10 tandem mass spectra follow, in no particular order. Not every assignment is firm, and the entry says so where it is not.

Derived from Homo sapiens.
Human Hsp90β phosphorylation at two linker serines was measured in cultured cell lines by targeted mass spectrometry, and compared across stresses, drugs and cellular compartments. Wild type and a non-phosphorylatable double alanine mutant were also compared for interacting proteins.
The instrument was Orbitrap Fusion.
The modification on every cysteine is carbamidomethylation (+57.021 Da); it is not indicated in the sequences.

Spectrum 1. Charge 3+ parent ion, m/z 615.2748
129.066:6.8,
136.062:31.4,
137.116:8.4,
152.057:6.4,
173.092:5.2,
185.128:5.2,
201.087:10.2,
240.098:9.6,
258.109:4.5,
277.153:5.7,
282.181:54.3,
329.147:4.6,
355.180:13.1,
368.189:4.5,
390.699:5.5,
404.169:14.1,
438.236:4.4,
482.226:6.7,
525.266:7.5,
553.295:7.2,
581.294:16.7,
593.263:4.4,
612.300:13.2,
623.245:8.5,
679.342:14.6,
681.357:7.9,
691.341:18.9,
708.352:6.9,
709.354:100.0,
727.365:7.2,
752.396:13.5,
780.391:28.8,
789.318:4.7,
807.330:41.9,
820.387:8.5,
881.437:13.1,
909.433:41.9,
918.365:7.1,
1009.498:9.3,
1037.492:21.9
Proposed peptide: ADR[Label:13C(6)15N(4)]EVQAEQPSSSS[Phospho]PR[Label:13C(6)15N(4)], 0.90; else ADR[Label:13C(6)15N(4)]EVQAEQPSSS[Phospho]SPR[Label:13C(6)15N(4)], 0.05
Too few site-determining ions to place the modification firmly.
PTMs: a heavy SILAC label on R3, phosphorylation on S14 and a heavy SILAC label on R16
Error: +0.7 ppm
Residues the ladder does not order: A1-E4, P10-S11, S12-S14
Fragment annotation, taking the likeliest candidate:
129.066:6.8 [unknown],
136.062:31.4 [unknown],
137.116:8.4 [unknown],
152.057:6.4 [unknown],
173.092:5.2 [AE-CO internal],
185.128:5.2 [y1+],
201.087:10.2 [AE internal],
240.098:9.6 [EQ-H2O internal],
258.109:4.5 [EQ internal],
277.153:5.7 [unknown],
282.181:54.3 [y2+],
329.147:4.6 [QAE internal],
355.180:13.1 [b6++],
368.189:4.5 [unknown],
390.699:5.5 [b7++],
404.169:14.1 [y7++],
438.236:4.4 [y4-H3PO4+],
482.226:6.7 [b4+],
525.266:7.5 [y5-H3PO4+],
553.295:7.2 [a5+],
581.294:16.7 [b5+],
593.263:4.4 [unknown],
612.300:13.2 [y6-H3PO4+],
623.245:8.5 [y5+],
679.342:14.6 [unknown],
681.357:7.9 [a6+],
691.341:18.9 [b6-H2O+],
708.352:6.9 [unknown],
709.354:100.0 [b6+],
727.365:7.2 [unknown],
752.396:13.5 [a7+],
780.391:28.8 [b7+],
789.318:4.7 [y7-H2O+],
807.330:41.9 [y7+],
820.387:8.5 [unknown],
881.437:13.1 [a8+],
909.433:41.9 [b8+],
918.365:7.1 [y8-NH3+],
1009.498:9.3 [a9+],
1037.492:21.9 [b9+]

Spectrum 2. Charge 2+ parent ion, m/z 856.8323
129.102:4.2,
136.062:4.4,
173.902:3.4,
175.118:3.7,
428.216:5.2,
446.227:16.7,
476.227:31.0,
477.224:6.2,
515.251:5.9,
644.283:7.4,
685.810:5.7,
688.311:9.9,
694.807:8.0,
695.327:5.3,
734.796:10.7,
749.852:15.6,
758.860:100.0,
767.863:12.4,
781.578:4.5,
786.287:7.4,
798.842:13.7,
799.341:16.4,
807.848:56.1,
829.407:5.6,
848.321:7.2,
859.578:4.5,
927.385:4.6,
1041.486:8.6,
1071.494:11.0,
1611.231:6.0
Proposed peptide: unassigned

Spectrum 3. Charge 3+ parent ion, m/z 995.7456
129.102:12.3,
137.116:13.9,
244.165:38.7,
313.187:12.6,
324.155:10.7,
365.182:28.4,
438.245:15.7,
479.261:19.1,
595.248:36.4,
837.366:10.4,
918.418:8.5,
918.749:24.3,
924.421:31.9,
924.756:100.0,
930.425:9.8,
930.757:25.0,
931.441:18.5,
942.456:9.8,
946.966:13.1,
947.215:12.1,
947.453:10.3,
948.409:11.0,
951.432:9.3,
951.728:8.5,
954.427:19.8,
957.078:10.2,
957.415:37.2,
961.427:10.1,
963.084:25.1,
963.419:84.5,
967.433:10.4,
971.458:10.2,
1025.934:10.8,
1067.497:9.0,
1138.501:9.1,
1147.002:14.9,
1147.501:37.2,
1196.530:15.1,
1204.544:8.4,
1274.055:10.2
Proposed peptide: unidentified

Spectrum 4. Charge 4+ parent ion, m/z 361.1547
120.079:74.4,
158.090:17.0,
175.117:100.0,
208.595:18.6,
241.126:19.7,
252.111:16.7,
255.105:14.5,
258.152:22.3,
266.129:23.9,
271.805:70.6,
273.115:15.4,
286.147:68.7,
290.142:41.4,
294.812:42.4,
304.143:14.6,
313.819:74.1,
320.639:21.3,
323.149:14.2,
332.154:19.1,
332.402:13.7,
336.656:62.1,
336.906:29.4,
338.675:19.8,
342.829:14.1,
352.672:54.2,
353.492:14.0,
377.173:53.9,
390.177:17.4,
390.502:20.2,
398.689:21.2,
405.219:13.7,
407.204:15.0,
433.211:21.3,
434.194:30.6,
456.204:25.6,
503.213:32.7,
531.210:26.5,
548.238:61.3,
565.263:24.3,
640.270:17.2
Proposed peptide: REFDRHS[Phospho]GSDR, 0.95
PTMs: phosphorylation on S7
Error: +0.1 ppm
Residues the ladder does not order: R1-E2, H6-S7
Fragment annotation:
120.079:74.4 [immonium F],
158.090:17.0 [y1-NH3+],
175.117:100.0 [y1+],
208.595:18.6 [b3-NH3++],
241.126:19.7 [unknown],
252.111:16.7 [y5-H3PO4++],
255.105:14.5 [unknown],
258.152:22.3 [a2+],
266.129:23.9 [unknown],
271.805:70.6 [unknown],
273.115:15.4 [y2-NH3+],
286.147:68.7 [b2+],
290.142:41.4 [y2+],
294.812:42.4 [unknown],
304.143:14.6 [unknown],
313.819:74.1 [unknown],
320.639:21.3 [y6-H3PO4++],
323.149:14.2 [unknown],
332.154:19.1 [unknown],
332.402:13.7 [unknown],
336.656:62.1 [prec-H3PO4++++],
336.906:29.4 [prec-H3PO4++++ iso1],
338.675:19.8 [unknown],
342.829:14.1 [unknown],
352.672:54.2 [b5++],
353.492:14.0 [unknown],
377.173:53.9 [y3+],
390.177:17.4 [unknown],
390.502:20.2 [unknown],
398.689:21.2 [y7-H3PO4++],
405.219:13.7 [a3+],
407.204:15.0 [unknown],
433.211:21.3 [b3+],
434.194:30.6 [y4+],
456.204:25.6 [y8-H3PO4++],
503.213:32.7 [y5-H3PO4+],
531.210:26.5 [b4-NH3+],
548.238:61.3 [b4+],
565.263:24.3 [unknown],
640.270:17.2 [y6-H3PO4+]

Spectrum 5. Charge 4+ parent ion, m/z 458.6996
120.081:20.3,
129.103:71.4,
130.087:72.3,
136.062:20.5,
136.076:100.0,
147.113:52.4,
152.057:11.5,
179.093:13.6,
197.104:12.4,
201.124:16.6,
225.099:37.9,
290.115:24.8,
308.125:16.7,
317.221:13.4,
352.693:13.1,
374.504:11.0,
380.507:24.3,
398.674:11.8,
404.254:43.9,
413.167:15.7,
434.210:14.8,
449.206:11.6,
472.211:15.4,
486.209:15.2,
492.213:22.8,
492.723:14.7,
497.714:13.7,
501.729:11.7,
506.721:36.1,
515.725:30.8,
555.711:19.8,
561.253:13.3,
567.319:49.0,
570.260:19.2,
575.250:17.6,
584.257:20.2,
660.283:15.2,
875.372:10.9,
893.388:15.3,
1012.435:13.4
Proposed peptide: HSGSDRSS[Phospho]FSHYSGLK, 0.35; else HSGS[Phospho]DRSSFSHYSGLK, 0.30; else HSGSDRS[Phospho]SFSHYSGLK, 0.30
Too few site-determining ions to place the modification firmly.
Fragment annotation, taking the likeliest candidate:
120.081:20.3 [immonium F],
129.103:71.4 [y1-H2O+],
130.087:72.3 [y1-NH3+],
136.062:20.5 [unknown],
136.076:100.0 [immonium Y],
147.113:52.4 [y1+],
152.057:11.5 [unknown],
179.093:13.6 [unknown],
197.104:12.4 [a2+],
201.124:16.6 [unknown],
225.099:37.9 [b2+],
290.115:24.8 [YSG-H2O internal],
308.125:16.7 [YSG internal],
317.221:13.4 [y3+],
352.693:13.1 [y6++],
374.504:11.0 [unknown],
380.507:24.3 [unknown],
398.674:11.8 [b8-H3PO4++],
404.254:43.9 [y4+],
413.167:15.7 [unknown],
434.210:14.8 [prec-H3PO4++++],
449.206:11.6 [unknown],
472.211:15.4 [b9-H3PO4++],
486.209:15.2 [unknown],
492.213:22.8 [unknown],
492.723:14.7 [unknown],
497.714:13.7 [unknown],
501.729:11.7 [unknown],
506.721:36.1 [unknown],
515.725:30.8 [b10-H3PO4++],
555.711:19.8 [b10-H2O++],
561.253:13.3 [unknown],
567.319:49.0 [y5+],
570.260:19.2 [unknown],
575.250:17.6 [unknown],
584.257:20.2 [b11-H3PO4++],
660.283:15.2 [unknown],
875.372:10.9 [unknown],
893.388:15.3 [unknown],
1012.435:13.4 [unknown]

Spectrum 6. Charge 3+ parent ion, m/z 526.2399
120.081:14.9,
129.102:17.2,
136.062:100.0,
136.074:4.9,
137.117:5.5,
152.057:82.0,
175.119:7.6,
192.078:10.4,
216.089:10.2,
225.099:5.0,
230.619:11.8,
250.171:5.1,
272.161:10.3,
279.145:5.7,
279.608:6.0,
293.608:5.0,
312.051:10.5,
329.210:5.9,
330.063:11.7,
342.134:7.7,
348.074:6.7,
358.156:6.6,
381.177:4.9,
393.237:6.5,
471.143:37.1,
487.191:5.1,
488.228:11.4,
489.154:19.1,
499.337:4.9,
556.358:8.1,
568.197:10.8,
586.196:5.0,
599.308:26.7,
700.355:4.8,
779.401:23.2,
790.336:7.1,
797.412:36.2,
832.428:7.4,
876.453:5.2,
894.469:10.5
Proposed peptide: HS[Phospho]PSPPPPTPTESR[Label:13C(6)15N(4)], 0.60; else HSPS[Phospho]PPPPTPTESR[Label:13C(6)15N(4)], 0.35
Too few site-determining ions to place the modification firmly.
Fragment annotation, taking the likeliest candidate:
120.081:14.9 [unknown],
129.102:17.2 [unknown],
136.062:100.0 [unknown],
136.074:4.9 [unknown],
137.117:5.5 [unknown],
152.057:82.0 [unknown],
175.119:7.6 [unknown],
192.078:10.4 [unknown],
216.089:10.2 [unknown],
225.099:5.0 [unknown],
230.619:11.8 [unknown],
250.171:5.1 [unknown],
272.161:10.3 [y2+],
279.145:5.7 [unknown],
279.608:6.0 [unknown],
293.608:5.0 [b5++],
312.051:10.5 [unknown],
329.210:5.9 [unknown],
330.063:11.7 [unknown],
342.134:7.7 [b6++],
348.074:6.7 [unknown],
358.156:6.6 [unknown],
381.177:4.9 [unknown],
393.237:6.5 [unknown],
471.143:37.1 [b4-H2O+],
487.191:5.1 [unknown],
488.228:11.4 [b5-H3PO4+],
489.154:19.1 [b4+],
499.337:4.9 [unknown],
556.358:8.1 [unknown],
568.197:10.8 [b5-H2O+],
586.196:5.0 [unknown],
599.308:26.7 [y5+],
700.355:4.8 [y6+],
779.401:23.2 [unknown],
790.336:7.1 [unknown],
797.412:36.2 [y7+],
832.428:7.4 [unknown],
876.453:5.2 [y8-H2O+],
894.469:10.5 [y8+]

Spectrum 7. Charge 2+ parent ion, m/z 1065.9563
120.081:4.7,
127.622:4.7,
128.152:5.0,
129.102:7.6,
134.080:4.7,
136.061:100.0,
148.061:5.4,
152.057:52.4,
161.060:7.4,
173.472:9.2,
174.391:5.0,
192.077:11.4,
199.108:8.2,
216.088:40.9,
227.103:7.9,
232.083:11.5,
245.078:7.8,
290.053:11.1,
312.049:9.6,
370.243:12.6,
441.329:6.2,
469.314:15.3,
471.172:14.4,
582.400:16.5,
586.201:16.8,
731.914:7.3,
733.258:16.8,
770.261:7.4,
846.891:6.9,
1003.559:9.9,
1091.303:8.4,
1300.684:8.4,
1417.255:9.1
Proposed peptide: unknown

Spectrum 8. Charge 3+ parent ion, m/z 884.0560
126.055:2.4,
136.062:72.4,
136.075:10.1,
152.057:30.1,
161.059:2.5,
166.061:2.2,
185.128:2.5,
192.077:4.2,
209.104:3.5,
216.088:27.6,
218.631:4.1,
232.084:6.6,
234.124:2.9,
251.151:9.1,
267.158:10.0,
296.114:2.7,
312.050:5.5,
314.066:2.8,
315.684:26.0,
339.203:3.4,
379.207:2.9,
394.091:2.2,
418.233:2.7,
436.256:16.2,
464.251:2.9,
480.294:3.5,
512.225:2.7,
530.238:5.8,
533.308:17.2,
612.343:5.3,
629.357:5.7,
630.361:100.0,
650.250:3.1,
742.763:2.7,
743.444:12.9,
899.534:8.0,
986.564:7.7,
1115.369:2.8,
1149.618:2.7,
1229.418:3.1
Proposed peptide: HAASYSS[Phospho]DSENQGSYSGVIPPPPGR[Label:13C(6)15N(4)], 0.35; else HAASYS[Phospho]SDSENQGSYSGVIPPPPGR[Label:13C(6)15N(4)], 0.30; else HAASYSSDS[Phospho]ENQGSYSGVIPPPPGR[Label:13C(6)15N(4)], 0.25
Too few site-determining ions to place the modification firmly.
Fragment annotation, taking the likeliest candidate:
126.055:2.4 [unknown],
136.062:72.4 [unknown],
136.075:10.1 [immonium Y],
152.057:30.1 [unknown],
161.059:2.5 [unknown],
166.061:2.2 [unknown],
185.128:2.5 [y1+],
192.077:4.2 [unknown],
209.104:3.5 [b2+],
216.088:27.6 [unknown],
218.631:4.1 [y4++],
232.084:6.6 [unknown],
234.124:2.9 [unknown],
251.151:9.1 [unknown],
267.158:10.0 [y5++],
296.114:2.7 [unknown],
312.050:5.5 [unknown],
314.066:2.8 [unknown],
315.684:26.0 [y6++],
339.203:3.4 [y3+],
379.207:2.9 [unknown],
394.091:2.2 [unknown],
418.233:2.7 [unknown],
436.256:16.2 [y4+],
464.251:2.9 [unknown],
480.294:3.5 [unknown],
512.225:2.7 [b5-H2O+],
530.238:5.8 [b5+],
533.308:17.2 [y5+],
612.343:5.3 [unknown],
629.357:5.7 [unknown],
630.361:100.0 [y6+],
650.250:3.1 [unknown],
742.763:2.7 [unknown],
743.444:12.9 [y7+],
899.534:8.0 [y9+],
986.564:7.7 [y10+],
1115.369:2.8 [b10+],
1149.618:2.7 [unknown],
1229.418:3.1 [b11+]

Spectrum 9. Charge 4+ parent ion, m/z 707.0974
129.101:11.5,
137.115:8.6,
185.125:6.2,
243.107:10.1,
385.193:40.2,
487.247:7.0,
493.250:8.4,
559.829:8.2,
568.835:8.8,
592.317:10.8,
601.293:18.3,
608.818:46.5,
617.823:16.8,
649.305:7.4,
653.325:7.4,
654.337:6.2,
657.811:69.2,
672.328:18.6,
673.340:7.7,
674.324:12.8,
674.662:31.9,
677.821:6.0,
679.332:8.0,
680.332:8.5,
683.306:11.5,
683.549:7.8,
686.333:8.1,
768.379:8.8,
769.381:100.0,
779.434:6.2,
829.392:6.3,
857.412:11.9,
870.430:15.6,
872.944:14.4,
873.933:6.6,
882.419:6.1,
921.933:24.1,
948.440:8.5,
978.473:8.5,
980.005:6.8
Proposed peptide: NQIHVK[Label:13C(6)15N(2)]S[Phospho]PPR[Label:13C(6)15N(4)]EGSQGELTPANSQSR[Label:13C(6)15N(4)], 0.80; else NQIHVK[Label:13C(6)15N(2)]SPPR[Label:13C(6)15N(4)]EGS[Phospho]QGELTPANSQSR[Label:13C(6)15N(4)], 0.15
Too few site-determining ions to place the modification firmly.
Fragment annotation, taking the likeliest candidate:
129.101:11.5 [unknown],
137.115:8.6 [unknown],
185.125:6.2 [y1+],
243.107:10.1 [b2+],
385.193:40.2 [y7++],
487.247:7.0 [y4+],
493.250:8.4 [b4+],
559.829:8.2 [unknown],
568.835:8.8 [unknown],
592.317:10.8 [b5+],
601.293:18.3 [y5+],
608.818:46.5 [unknown],
617.823:16.8 [unknown],
649.305:7.4 [unknown],
653.325:7.4 [unknown],
654.337:6.2 [unknown],
657.811:69.2 [unknown],
672.328:18.6 [y6+],
673.340:7.7 [y6+ iso1],
674.324:12.8 [unknown],
674.662:31.9 [unknown],
677.821:6.0 [unknown],
679.332:8.0 [unknown],
680.332:8.5 [unknown],
683.306:11.5 [unknown],
683.549:7.8 [unknown],
686.333:8.1 [b18+++],
768.379:8.8 [unknown],
769.381:100.0 [y7+],
779.434:6.2 [unknown],
829.392:6.3 [unknown],
857.412:11.9 [b15++],
870.430:15.6 [y8+],
872.944:14.4 [b16-H3PO4++],
873.933:6.6 [unknown],
882.419:6.1 [unknown],
921.933:24.1 [b16++],
948.440:8.5 [unknown],
978.473:8.5 [b17++],
980.005:6.8 [b18-H3PO4++]

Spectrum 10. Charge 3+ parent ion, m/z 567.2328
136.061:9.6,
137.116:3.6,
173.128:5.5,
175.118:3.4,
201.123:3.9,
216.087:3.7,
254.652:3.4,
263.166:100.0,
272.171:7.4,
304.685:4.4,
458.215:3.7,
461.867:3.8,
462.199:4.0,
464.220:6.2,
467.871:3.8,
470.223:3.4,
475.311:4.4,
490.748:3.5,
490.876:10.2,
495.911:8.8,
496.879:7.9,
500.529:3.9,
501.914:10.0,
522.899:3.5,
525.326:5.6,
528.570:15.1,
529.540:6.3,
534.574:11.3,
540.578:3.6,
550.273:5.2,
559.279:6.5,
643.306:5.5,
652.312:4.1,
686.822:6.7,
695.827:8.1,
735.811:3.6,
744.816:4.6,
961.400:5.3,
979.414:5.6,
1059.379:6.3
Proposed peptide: not identified